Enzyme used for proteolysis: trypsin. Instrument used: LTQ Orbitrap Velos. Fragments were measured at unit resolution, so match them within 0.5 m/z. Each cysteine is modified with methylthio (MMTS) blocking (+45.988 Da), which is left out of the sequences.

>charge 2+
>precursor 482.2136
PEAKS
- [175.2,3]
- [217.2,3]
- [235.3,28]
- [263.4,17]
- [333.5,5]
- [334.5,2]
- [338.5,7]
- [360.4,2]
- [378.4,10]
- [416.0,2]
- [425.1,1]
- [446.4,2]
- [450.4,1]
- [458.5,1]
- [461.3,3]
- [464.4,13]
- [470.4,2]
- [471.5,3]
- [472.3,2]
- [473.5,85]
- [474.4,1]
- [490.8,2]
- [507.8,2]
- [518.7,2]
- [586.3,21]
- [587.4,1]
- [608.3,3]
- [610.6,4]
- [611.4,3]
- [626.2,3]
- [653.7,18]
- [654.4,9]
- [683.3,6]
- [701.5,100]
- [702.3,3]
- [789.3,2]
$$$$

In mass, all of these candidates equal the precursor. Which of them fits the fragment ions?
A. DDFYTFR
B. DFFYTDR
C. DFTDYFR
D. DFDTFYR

Candidate D.

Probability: 99%
Peak annotations: 175.2 = y_1, 338.5 = y_2, 586.3 = y_4, 701.5 = y_5, 263.4 = b_2, 378.4 = b_3, 626.2 = b_5, 789.3 = b_6, 360.4 = b_3-H2O, 461.3 = b_4-H2O, 235.3 = a_2, 473.5 = prec-H2O^2, 587.4 = y_4 13C